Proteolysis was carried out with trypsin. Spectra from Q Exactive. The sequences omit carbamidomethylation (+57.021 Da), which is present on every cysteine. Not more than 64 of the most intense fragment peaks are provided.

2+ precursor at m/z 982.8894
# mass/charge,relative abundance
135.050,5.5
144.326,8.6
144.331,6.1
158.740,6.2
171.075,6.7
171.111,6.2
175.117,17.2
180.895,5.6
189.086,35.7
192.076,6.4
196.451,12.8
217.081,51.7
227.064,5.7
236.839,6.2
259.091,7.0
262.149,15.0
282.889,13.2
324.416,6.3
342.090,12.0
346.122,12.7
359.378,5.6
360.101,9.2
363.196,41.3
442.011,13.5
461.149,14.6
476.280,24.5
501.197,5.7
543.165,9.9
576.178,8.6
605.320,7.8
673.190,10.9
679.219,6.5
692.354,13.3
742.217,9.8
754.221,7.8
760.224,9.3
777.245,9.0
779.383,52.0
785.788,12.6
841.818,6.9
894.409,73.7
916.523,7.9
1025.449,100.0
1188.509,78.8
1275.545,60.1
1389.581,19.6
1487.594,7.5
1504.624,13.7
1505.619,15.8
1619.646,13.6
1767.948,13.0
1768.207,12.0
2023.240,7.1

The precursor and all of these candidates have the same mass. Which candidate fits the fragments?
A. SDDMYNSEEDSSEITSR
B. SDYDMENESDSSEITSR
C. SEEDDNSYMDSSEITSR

SEEDDNSYMDSSEITSR, listed as C.

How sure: confident, 99%
Assignments: y1 at 175.12 | a2 at 189.09 | b2 at 217.08 | int. EE at 259.09 | y2 at 262.15 | int. EDD-H2O at 342.09 | b3 at 346.12 | int. EDD at 360.10 | y3 at 363.20 | b4 at 461.15 | y4 at 476.28 | b5 at 576.18 | y5 at 605.32 | b6-NH3 at 673.19 | y6 at 692.35 | b7-NH3 at 760.22 | b7 at 777.25 | y7 at 779.38 | y8 at 894.41 | y9 at 1025.45 | y10 at 1188.51 | y11 at 1275.55 | y12 at 1389.58 | y13-NH3 at 1487.59 | y13 at 1504.62 | y13 isotope at 1505.62 | y14 at 1619.65